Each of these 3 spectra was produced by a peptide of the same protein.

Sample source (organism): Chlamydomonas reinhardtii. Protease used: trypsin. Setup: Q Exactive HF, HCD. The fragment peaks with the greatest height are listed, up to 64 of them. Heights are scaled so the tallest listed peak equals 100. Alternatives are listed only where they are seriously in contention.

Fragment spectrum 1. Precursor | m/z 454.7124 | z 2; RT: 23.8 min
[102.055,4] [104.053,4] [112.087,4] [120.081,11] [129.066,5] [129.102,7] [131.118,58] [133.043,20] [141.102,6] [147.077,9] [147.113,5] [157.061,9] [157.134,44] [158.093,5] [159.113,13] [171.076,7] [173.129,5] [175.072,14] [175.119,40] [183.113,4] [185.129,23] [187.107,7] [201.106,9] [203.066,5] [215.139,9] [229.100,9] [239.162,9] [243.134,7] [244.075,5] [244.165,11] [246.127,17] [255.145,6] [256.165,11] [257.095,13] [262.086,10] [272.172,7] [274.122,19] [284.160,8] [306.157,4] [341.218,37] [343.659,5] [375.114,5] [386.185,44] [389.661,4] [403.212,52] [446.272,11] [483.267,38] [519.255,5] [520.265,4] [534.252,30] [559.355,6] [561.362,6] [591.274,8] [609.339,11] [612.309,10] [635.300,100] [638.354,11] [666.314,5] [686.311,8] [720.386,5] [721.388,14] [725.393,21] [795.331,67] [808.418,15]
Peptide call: IC(+57.02)TMPMR
Assignment confidence: confident, 99%
Peaks accounted for:
[102.055,4](none) [104.053,4](immonium M) [112.087,4](immonium R-NH3) [120.081,11](none) [129.066,5](none) [129.102,7](none) [131.118,58](none) [133.043,20](immonium C(cam)) [141.102,6](none) [147.077,9](none) [147.113,5](none) [157.061,9](none) [157.134,44](none) [158.093,5](y1-NH3) [159.113,13](none) [171.076,7](none) [173.129,5](none) [175.072,14](none) [175.119,40](y1) [183.113,4](none) [185.129,23](none) [187.107,7](none) [201.106,9](none) [203.066,5](none) [215.139,9](none) [229.100,9](none) [239.162,9](none) [243.134,7](none) [244.075,5](none) [244.165,11](none) [246.127,17](a2) [255.145,6](none) [256.165,11](none) [257.095,13](none) [262.086,10](none) [272.172,7](none) [274.122,19](b2) [284.160,8](none) [306.157,4](y2) [341.218,37](none) [343.659,5](none) [375.114,5](none) [386.185,44](y3-NH3) [389.661,4](none) [403.212,52](y3) [446.272,11](none) [483.267,38](none) [519.255,5](none) [520.265,4](none) [534.252,30](y4) [559.355,6](none) [561.362,6](none) [591.274,8](none) [609.339,11](none) [612.309,10](none) [635.300,100](y5) [638.354,11](none) [666.314,5](none) [686.311,8](none) [720.386,5](none) [721.388,14](none) [725.393,21](none) [795.331,67](y6) [808.418,15](none)

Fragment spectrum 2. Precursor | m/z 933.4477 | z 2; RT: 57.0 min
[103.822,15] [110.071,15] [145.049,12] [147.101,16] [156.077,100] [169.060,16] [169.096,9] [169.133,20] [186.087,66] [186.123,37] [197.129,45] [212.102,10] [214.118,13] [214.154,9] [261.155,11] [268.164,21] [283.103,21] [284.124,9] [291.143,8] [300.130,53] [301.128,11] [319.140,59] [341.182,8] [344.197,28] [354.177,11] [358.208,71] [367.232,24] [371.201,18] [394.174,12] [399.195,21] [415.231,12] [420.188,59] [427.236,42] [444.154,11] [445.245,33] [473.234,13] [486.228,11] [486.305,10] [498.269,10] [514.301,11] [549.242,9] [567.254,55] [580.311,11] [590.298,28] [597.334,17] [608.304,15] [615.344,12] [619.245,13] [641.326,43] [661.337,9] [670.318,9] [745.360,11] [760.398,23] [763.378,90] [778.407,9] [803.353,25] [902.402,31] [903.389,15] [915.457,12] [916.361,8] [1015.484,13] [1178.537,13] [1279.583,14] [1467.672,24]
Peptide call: GQNVSTTYITC(+57.02)PADPNK
Assignment confidence: probable, 90%
Peaks accounted for:
[103.822,15](none) [110.071,15](none) [145.049,12](none) [147.101,16](none) [156.077,100](none) [169.060,16](b2-NH3) [169.096,9](none) [169.133,20](none) [186.087,66](b2) [186.123,37](none) [197.129,45](none) [212.102,10](none) [214.118,13](none) [214.154,9](none) [261.155,11](y2) [268.164,21](none) [283.103,21](b3-NH3) [284.124,9](internal PAD) [291.143,8](none) [300.130,53](b3) [301.128,11](none) [319.140,59](none) [341.182,8](y3-NH3) [344.197,28](none) [354.177,11](none) [358.208,71](y3) [367.232,24](none) [371.201,18](a4) [394.174,12](none) [399.195,21](b4) [415.231,12](none) [420.188,59](none) [427.236,42](none) [444.154,11](internal C(+57.02)PAD) [445.245,33](none) [473.234,13](y4) [486.228,11](b5) [486.305,10](none) [498.269,10](none) [514.301,11](none) [549.242,9](none) [567.254,55](none) [580.311,11](none) [590.298,28](none) [597.334,17](none) [608.304,15](none) [615.344,12](none) [619.245,13](none) [641.326,43](y6) [661.337,9](none) [670.318,9](b7-H2O) [745.360,11](none) [760.398,23](none) [763.378,90](none) [778.407,9](none) [803.353,25](none) [902.402,31](y8) [903.389,15](none) [915.457,12](none) [916.361,8](none) [1015.484,13](y9) [1178.537,13](y10) [1279.583,14](y11) [1467.672,24](y13)

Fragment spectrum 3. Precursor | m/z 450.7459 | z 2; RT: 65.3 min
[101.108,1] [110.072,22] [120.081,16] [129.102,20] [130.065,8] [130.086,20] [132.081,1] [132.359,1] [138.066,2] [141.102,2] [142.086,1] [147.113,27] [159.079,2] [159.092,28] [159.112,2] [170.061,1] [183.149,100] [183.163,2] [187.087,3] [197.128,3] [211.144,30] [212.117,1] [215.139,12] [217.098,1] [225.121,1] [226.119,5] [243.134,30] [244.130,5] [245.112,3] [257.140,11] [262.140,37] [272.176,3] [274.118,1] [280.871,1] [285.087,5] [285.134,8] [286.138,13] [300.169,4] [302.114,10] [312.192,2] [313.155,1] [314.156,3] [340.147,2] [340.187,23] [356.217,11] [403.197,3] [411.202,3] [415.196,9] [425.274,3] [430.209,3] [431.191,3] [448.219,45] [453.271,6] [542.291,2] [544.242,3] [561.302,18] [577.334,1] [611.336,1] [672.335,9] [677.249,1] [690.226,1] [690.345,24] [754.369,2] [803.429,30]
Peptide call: PLEIWDK
Assignment confidence: confident, 99%
Peaks accounted for:
[101.108,1](immonium K) [110.072,22](none) [120.081,16](none) [129.102,20](y1-H2O) [130.065,8](none) [130.086,20](y1-NH3) [132.081,1](none) [132.359,1](none) [138.066,2](none) [141.102,2](none) [142.086,1](none) [147.113,27](y1) [159.079,2](none) [159.092,28](immonium W) [159.112,2](none) [170.061,1](none) [183.149,100](a2) [183.163,2](none) [187.087,3](none) [197.128,3](none) [211.144,30](b2) [212.117,1](none) [215.139,12](internal LE-CO) [217.098,1](none) [225.121,1](none) [226.119,5](none) [243.134,30](internal LE) [244.130,5](y2-H2O) [245.112,3](y2-NH3) [257.140,11](none) [262.140,37](y2) [272.176,3](internal IW-CO) [274.118,1](internal WD-CO) [280.871,1](none) [285.087,5](none) [285.134,8](none) [286.138,13](none) [300.169,4](internal IW) [302.114,10](internal WD) [312.192,2](a3) [313.155,1](none) [314.156,3](none) [340.147,2](none) [340.187,23](b3) [356.217,11](internal LEI) [403.197,3](none) [411.202,3](none) [415.196,9](internal IWD) [425.274,3](a4) [430.209,3](y3-H2O) [431.191,3](y3-NH3) [448.219,45](y3) [453.271,6](b4) [542.291,2](none) [544.242,3](internal EIWD) [561.302,18](y4) [577.334,1](none) [611.336,1](none) [672.335,9](y5-H2O) [677.249,1](none) [690.226,1](none) [690.345,24](y5) [754.369,2](none) [803.429,30](y6)

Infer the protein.
Cilia- and flagella-associated protein 20 (CFAP20, A8IU92).

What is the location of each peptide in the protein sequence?
PLEIWDK (21-27), GQNVSTTYITCPADPNK (51-67), ICTMPMR (118-124).

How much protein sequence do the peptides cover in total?
They cover 16% of the protein, 31 of its 190 residues.